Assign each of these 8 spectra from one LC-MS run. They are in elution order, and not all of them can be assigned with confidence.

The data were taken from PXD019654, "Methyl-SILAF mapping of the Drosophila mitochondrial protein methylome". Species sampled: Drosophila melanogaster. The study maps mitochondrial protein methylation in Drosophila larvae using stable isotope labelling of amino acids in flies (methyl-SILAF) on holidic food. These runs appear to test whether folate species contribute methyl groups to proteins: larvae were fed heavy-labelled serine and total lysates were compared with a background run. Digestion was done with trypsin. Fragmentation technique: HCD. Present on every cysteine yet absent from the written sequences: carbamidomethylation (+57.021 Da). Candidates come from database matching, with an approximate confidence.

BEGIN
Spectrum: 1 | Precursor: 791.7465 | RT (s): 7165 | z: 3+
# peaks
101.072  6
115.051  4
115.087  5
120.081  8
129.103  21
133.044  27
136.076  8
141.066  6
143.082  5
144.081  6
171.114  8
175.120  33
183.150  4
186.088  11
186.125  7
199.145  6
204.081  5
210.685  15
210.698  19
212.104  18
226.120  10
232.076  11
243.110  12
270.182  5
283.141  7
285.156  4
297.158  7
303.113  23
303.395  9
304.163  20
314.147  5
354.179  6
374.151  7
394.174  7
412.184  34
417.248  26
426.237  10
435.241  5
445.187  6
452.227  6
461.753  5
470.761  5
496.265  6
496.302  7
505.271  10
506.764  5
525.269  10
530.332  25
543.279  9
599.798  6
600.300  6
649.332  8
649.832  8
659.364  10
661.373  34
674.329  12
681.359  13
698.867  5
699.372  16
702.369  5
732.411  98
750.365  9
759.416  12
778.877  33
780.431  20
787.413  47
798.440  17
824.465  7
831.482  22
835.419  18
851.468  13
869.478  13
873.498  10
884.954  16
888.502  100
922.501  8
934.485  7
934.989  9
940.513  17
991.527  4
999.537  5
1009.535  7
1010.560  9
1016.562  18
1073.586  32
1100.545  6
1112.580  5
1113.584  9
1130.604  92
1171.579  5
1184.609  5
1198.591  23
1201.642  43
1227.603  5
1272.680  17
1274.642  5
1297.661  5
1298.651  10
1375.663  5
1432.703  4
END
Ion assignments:
| m/z | ion |
|---|---|
| 175.12 | y1+ |
| 304.16 | y2+ |
| 417.25 | y3+ |
| 530.33 | y4+ |
| 661.37 | y5+ |
| 732.41 | y6+ |
| 831.48 | y7+ |
| 888.50 | y8+ |
| 1016.56 | y9+ |
| 1073.59 | y10+ |
| 1130.60 | y11+ |
| 1201.64 | y12+ |
| 1272.68 | y13+ |
| 1432.70 | y14+ |
| 543.28 | b5+ |
| 600.30 | b6+ |
| 699.37 | b7+ |
| 798.44 | b8+ |
| 869.48 | b9+ |
| 435.24 | b9++ |
| 940.51 | b10+ |
| 470.76 | b10++ |
| 1100.55 | b11+ |
| 1171.58 | b12+ |
| 999.54 | y9-NH3+ |
| 1113.58 | y11-NH3+ |
| 1184.61 | y12-NH3+ |
| 412.18 | b4-H2O+ |
| 525.27 | b5-H2O+ |
| 681.36 | b7-H2O+ |
| 780.43 | b8-H2O+ |
| 851.47 | b9-H2O+ |
| 426.24 | b9-H2O++ |
| 922.50 | b10-H2O+ |
| 461.75 | b10-H2O++ |
| 115.05 | int. GG |
| 115.09 | int. AA-CO |
| 143.08 | int. AA |
| 171.11 | int. LG |
| 186.09 | int. GQ |
| 186.13 | int. GK |
| 199.15 | int. VV |
| 204.08 | int. AC-CO |
| 232.08 | int. AC |
| 243.11 | int. GGQ |
| 270.18 | int. LGV |
| 285.16 | int. QGV |
| 303.11 | int. AAC |
| 314.15 | int. AGGQ |
| 374.15 | int. AACA |
| 101.07 | Q immonium |
| 133.04 | C(cam) immonium |
Top candidate: EDGKLGVVAACAAGGQGVAMLIER as its M+1 isotope
Estimated probability: 99%
Other possibilities: nothing close
Elemental formula: C99H170N30O33S2

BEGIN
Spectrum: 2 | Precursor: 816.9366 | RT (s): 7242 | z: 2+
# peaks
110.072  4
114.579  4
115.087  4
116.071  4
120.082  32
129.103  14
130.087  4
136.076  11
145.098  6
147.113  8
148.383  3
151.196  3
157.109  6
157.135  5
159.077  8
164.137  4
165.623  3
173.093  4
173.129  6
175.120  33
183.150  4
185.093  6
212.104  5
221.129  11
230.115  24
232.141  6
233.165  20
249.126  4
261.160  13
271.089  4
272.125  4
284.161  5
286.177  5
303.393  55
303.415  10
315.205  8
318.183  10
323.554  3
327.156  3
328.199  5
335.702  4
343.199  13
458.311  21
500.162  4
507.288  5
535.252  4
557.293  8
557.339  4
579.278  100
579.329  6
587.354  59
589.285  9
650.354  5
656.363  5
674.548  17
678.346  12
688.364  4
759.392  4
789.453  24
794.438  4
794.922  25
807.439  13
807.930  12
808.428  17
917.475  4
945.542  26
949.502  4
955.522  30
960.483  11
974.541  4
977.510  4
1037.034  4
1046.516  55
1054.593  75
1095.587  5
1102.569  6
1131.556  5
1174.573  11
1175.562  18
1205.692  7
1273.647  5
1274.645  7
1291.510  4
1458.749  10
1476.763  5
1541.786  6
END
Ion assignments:
| m/z | ion |
|---|---|
| 175.12 | y1+ |
| 232.14 | y2+ |
| 458.31 | y4+ |
| 587.35 | y5+ |
| 955.52 | y9+ |
| 1054.59 | y10+ |
| 159.08 | b2+ |
| 230.12 | b3+ |
| 343.20 | b4+ |
| 579.28 | b6+ |
| 678.35 | b7+ |
| 1046.52 | b11+ |
| 1175.56 | b12+ |
| 1458.75 | b15+ |
| 157.11 | y1-H2O+ |
| 328.20 | y3-NH3+ |
| 1174.57 | y11-NH3+ |
| 1273.65 | y12-NH3+ |
| 212.10 | b3-H2O+ |
| 315.21 | a4+ |
| 650.35 | a7+ |
| 807.93 | parent-H2O++ |
| 808.43 | parent-NH3++ |
| 272.13 | int. VGD |
| 1274.65 | y12-NH3+ 13C |
Top candidate: TGAIVDVPVGDELLGR with a sodium ion in place of a proton (+21.982 Da) (unlocalised)
Estimated probability: 90%
Other possibilities: nothing close

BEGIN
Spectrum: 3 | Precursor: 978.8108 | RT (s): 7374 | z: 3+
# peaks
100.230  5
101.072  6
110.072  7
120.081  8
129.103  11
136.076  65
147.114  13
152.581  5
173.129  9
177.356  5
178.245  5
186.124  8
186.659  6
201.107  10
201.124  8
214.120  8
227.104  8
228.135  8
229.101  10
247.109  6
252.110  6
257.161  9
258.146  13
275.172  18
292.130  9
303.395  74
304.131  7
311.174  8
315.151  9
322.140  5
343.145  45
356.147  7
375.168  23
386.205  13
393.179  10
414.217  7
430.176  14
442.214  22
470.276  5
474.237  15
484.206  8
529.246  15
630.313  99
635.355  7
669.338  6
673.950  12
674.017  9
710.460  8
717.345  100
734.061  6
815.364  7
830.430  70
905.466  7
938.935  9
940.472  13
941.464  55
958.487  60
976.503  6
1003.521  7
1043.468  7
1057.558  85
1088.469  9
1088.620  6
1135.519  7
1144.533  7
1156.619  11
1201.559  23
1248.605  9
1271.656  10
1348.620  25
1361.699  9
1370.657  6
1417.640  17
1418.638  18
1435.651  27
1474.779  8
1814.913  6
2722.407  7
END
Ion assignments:
| m/z | ion |
|---|---|
| 147.11 | y1+ |
| 275.17 | y2+ |
| 630.31 | y5+ |
| 717.35 | y6+ |
| 830.43 | y7+ |
| 958.49 | y8+ |
| 1057.56 | y9+ |
| 1156.62 | y10+ |
| 292.13 | b3+ |
| 393.18 | b4+ |
| 1088.47 | b10+ |
| 1201.56 | b11+ |
| 1348.62 | b12+ |
| 1435.65 | b13+ |
| 938.94 | b17++ |
| 129.10 | y1-H2O+ |
| 257.16 | y2-H2O+ |
| 258.15 | y2-NH3+ |
| 386.21 | y3-H2O+ |
| 940.47 | y8-H2O+ |
| 941.46 | y8-NH3+ |
| 375.17 | b4-H2O+ |
| 474.24 | b5-H2O+ |
| 1417.64 | b13-H2O+ |
| 1418.64 | b13-NH3+ |
| 101.07 | a2+ |
| 173.13 | int. TV-CO |
| 186.12 | int. NV-CO |
| 201.11 | int. PM-CO |
| 201.12 | int. TV |
| 214.12 | int. NV |
| 227.10 | int. PE |
| 228.14 | int. VQ |
| 229.10 | int. PM |
| 304.13 | int. GYT-H2O |
| 322.14 | int. GYT |
| 343.15 | int. PMN |
| 356.15 | int. PEE |
| 430.18 | int. SPMN |
| 442.21 | int. PMNV |
| 484.21 | int. PEEQ |
| 669.34 | int. PMNVVQ |
| 110.07 | H immonium |
| 120.08 | F immonium |
| 136.08 | Y immonium |
Top candidate: AGYTVENSEHIFSPMNVVQLSPEEQK as its M+1 isotope
Estimated probability: 95%
Other possibilities: nothing close
Elemental formula: C128H197N33O44S

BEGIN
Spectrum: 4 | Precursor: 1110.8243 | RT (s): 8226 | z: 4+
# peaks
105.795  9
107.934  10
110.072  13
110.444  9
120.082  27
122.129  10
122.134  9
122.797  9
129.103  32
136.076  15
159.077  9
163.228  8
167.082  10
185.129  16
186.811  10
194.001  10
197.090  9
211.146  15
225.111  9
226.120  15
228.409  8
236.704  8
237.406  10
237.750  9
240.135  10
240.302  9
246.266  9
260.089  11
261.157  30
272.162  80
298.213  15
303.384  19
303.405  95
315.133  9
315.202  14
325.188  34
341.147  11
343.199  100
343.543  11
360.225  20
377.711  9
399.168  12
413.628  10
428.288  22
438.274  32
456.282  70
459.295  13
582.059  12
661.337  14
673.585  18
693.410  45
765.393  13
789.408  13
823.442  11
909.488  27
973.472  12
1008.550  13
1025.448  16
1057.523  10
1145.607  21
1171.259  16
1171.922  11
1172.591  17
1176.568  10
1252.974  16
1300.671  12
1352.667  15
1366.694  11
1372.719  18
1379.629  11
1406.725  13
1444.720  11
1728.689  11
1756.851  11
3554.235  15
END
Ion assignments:
| m/z | ion |
|---|---|
| 261.16 | y2+ |
| 360.23 | y3+ |
| 459.30 | y4+ |
| 693.41 | y6+ |
| 909.49 | y8+ |
| 1008.55 | y9+ |
| 1145.61 | y10+ |
| 1406.73 | y12+ |
| 1171.26 | y29+++ |
| 159.08 | b2+ |
| 272.16 | b3+ |
| 343.20 | b4+ |
| 456.28 | b5+ |
| 129.10 | y1-H2O+ |
| 325.19 | b4-H2O+ |
| 438.27 | b5-H2O+ |
| 315.20 | a4+ |
| 428.29 | a5+ |
| 185.13 | int. AL |
| 211.15 | int. PL |
| 260.09 | int. DGS |
| 298.21 | int. LAL |
| 399.17 | int. PWD |
| 110.07 | H immonium |
| 120.08 | F immonium |
Top candidate: SALALIDGSVPWDMHRPLQESCTLQLLNFHVSEPHVVNK as its M+2 isotope
Estimated probability: 85%
Other possibilities: nothing close
Elemental formula: C197H309N55O58S2

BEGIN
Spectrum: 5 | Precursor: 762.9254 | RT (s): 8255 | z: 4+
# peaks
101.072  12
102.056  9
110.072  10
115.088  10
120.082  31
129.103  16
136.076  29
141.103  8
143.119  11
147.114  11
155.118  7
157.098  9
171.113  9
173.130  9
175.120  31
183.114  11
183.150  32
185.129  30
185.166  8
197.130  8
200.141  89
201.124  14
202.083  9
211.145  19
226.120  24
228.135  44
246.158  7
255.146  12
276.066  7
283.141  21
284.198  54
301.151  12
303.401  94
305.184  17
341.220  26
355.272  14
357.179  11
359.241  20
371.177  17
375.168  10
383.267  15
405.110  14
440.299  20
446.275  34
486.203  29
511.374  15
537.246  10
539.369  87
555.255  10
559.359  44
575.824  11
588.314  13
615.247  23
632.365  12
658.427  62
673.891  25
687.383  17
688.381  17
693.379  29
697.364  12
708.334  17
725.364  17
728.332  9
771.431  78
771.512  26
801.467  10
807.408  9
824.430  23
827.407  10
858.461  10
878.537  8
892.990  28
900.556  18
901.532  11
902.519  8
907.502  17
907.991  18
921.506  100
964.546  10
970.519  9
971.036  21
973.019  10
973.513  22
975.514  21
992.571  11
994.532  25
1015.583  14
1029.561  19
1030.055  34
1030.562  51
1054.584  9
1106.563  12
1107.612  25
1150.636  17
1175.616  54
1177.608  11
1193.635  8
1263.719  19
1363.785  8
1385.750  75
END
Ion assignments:
| m/z | ion |
|---|---|
| 175.12 | y1+ |
| 246.16 | y2+ |
| 359.24 | y3+ |
| 446.28 | y4+ |
| 559.36 | y5+ |
| 658.43 | y6+ |
| 771.51 | y7+ |
| 900.56 | y8+ |
| 1015.58 | y9+ |
| 1175.62 | y10+ |
| 588.31 | y10++ |
| 1385.75 | y12+ |
| 693.38 | y12++ |
| 892.99 | y17++ |
| 440.30 | b4+ |
| 539.37 | b5+ |
| 992.57 | b10+ |
| 1150.64 | b12+ |
| 575.82 | b12++ |
| 1263.72 | b13+ |
| 632.37 | b13++ |
| 511.37 | a5+ |
| 202.08 | int. GGS |
| 283.14 | int. PQG |
| 284.20 | int. LAV |
| 301.15 | int. VGGS |
| 371.18 | int. PIC |
| 383.27 | int. LAVV |
| 405.11 | int. CDE |
| 486.20 | int. PICD |
| 555.26 | int. PQGGNT |
| 615.25 | int. PICDE |
| 728.33 | int. PICDEI |
| 101.07 | Q immonium |
| 102.06 | E immonium |
Top candidate: RLAVVPQGGNTGLVGGSVPICDEIVLSLAR as its M+1 isotope
Estimated probability: 99%
Other possibilities: nothing close
Elemental formula: C132H227N39O41S

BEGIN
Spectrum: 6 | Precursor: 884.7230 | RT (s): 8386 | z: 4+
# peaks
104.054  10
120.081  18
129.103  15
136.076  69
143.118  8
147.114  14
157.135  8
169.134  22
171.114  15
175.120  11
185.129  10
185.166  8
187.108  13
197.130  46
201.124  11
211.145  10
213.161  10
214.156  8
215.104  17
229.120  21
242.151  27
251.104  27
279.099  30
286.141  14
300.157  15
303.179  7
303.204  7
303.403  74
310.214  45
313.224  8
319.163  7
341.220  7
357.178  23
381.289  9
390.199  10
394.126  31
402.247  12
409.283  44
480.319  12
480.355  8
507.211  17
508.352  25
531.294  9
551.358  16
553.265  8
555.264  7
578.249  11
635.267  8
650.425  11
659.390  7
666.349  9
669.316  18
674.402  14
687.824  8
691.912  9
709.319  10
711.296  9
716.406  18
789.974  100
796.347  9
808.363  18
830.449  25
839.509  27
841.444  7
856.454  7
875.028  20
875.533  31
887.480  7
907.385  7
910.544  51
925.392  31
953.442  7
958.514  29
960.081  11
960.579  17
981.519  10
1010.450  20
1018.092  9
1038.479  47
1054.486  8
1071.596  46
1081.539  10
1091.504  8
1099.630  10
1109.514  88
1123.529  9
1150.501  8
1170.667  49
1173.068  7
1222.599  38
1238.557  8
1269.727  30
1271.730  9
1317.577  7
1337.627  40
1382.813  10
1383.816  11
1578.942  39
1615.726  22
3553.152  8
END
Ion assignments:
| m/z | ion |
|---|---|
| 175.12 | y1+ |
| 303.18 | y2+ |
| 402.25 | y3+ |
| 531.29 | y4+ |
| 659.39 | y5+ |
| 716.41 | y6+ |
| 830.45 | y7+ |
| 958.51 | y8+ |
| 1071.60 | y9+ |
| 1170.67 | y10+ |
| 1269.73 | y11+ |
| 1382.81 | y12+ |
| 691.91 | y12++ |
| 1578.94 | y14+ |
| 789.97 | y14++ |
| 839.51 | y15++ |
| 875.03 | y16++ |
| 910.54 | y17++ |
| 960.08 | y18++ |
| 215.10 | b2+ |
| 709.32 | b6+ |
| 796.35 | b7+ |
| 925.39 | b8+ |
| 1038.48 | b9+ |
| 1109.51 | b10+ |
| 555.26 | b10++ |
| 1222.60 | b11+ |
| 1337.63 | b12+ |
| 669.32 | b12++ |
| 1615.73 | b14+ |
| 808.36 | b14++ |
| 907.39 | b8-H2O+ |
| 1091.50 | b10-H2O+ |
| 187.11 | a2+ |
| 143.12 | int. VA-CO |
| 157.14 | int. LA-CO |
| 169.13 | int. VP-CO |
| 171.11 | int. VA |
| 185.13 | int. LA |
| 185.17 | int. VL-CO |
| 197.13 | int. VP |
| 201.12 | int. DI-CO |
| 213.16 | int. VL |
| 214.16 | int. LQ-CO |
| 229.12 | int. DI |
| 242.15 | int. LQ |
| 251.10 | int. DY-CO |
| 279.10 | int. DY |
| 286.14 | int. DVA |
| 300.16 | int. ALD |
| 310.21 | int. PVL |
| 341.22 | int. VLQ |
| 357.18 | int. EVQ |
| 394.13 | int. DYD |
| 409.28 | int. VPVL |
| 507.21 | int. LDYD |
| 508.35 | int. PVLVV |
| 136.08 | Y immonium |
| 875.53 | y16++ 13C |
| 960.58 | y18++ 13C |
| 1383.82 | y12+ 13C |
Top candidate: VDIDEHSELALDYDVAAVPVLVVLQNGKEVQR as its M+2 isotope
Estimated probability: 99%
Other possibilities: nothing close
Elemental formula: C156H253N41O52

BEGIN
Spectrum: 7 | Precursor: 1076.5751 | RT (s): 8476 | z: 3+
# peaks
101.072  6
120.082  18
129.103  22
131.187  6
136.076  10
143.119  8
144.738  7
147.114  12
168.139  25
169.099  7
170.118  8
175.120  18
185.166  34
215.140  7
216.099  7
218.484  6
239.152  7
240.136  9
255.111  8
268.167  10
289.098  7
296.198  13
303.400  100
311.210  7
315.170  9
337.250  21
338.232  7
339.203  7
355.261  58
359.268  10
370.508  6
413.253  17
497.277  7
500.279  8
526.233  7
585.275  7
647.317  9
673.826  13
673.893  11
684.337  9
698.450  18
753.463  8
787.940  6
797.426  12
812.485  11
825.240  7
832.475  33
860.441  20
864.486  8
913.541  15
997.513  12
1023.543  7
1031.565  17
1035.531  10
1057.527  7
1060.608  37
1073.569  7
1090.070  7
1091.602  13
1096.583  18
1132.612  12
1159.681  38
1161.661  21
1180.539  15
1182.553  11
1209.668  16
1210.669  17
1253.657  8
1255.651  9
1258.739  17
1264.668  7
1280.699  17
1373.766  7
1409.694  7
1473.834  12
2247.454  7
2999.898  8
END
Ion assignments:
| m/z | ion |
|---|---|
| 147.11 | y1+ |
| 359.27 | y3+ |
| 698.45 | y6+ |
| 812.49 | y7+ |
| 913.54 | y8+ |
| 1060.61 | y9+ |
| 1159.68 | y10+ |
| 1258.74 | y11+ |
| 1473.83 | y13+ |
| 413.25 | b4+ |
| 797.43 | b7+ |
| 997.51 | b9+ |
| 1096.58 | b10+ |
| 1209.67 | b11+ |
| 1280.70 | b12+ |
| 129.10 | y1-H2O+ |
| 169.10 | b2-NH3+ |
| 216.10 | int. GAS |
| 289.10 | int. GCA |
| 315.17 | int. SQV |
| 684.34 | int. PTWAEV |
| 101.07 | Q immonium |
| 120.08 | F immonium |
| 1210.67 | b11+ 13C |
Top candidate: KGNIPTWAEVLAGGCAGASQVVFTNPLEIVK as its M+1 isotope
Estimated probability: 99%
Other possibilities: nothing close
Elemental formula: C145H232N38O43S

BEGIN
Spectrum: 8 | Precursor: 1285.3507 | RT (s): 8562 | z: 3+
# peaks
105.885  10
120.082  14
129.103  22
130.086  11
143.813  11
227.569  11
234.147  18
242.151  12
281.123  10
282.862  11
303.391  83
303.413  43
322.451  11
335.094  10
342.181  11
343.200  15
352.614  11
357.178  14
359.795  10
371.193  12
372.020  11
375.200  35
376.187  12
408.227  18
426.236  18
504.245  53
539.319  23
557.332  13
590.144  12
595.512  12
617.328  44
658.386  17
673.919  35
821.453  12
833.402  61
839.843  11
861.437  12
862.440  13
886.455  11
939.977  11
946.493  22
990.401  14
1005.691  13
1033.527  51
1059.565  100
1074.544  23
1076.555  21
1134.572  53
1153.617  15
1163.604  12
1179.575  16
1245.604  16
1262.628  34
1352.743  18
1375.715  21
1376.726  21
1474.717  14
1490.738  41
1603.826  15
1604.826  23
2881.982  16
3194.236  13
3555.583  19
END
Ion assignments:
| m/z | ion |
|---|---|
| 375.20 | y3+ |
| 504.25 | y4+ |
| 617.33 | y5+ |
| 833.40 | y7+ |
| 946.49 | y8+ |
| 1033.53 | y9+ |
| 1134.57 | y10+ |
| 1262.63 | y11+ |
| 1375.72 | y12+ |
| 1490.74 | y13+ |
| 1603.83 | y14+ |
| 343.20 | b4+ |
| 557.33 | b6+ |
| 658.39 | b7+ |
| 1059.57 | b10+ |
| 1352.74 | b13+ |
| 129.10 | y1-H2O+ |
| 130.09 | y1-NH3+ |
| 1245.60 | y11-NH3+ |
| 426.24 | b5-H2O+ |
| 539.32 | b6-H2O+ |
| 242.15 | int. QL |
| 342.18 | int. QNV |
| 357.18 | int. DLQ |
| 408.23 | int. PPVN |
| 1376.73 | y12+ 13C |
| 1604.83 | y14+ 13C |
Top candidate: TGIATLTMNRPPVNSQNVQLLLDLQTSISEIENNK as its M+2 isotope
Estimated probability: 65%
Other possibilities: TGIATLTMNRPPVNSQN[Deamidated]VQLLLDLQTSISEIENNK as its M+1 isotope [10%]; TGIATLTMNRPPVN[Deamidated]SQNVQLLLDLQTSISEIENNK as its M+1 isotope [10%]
The extra dalton could be deamidation or an isotope peak.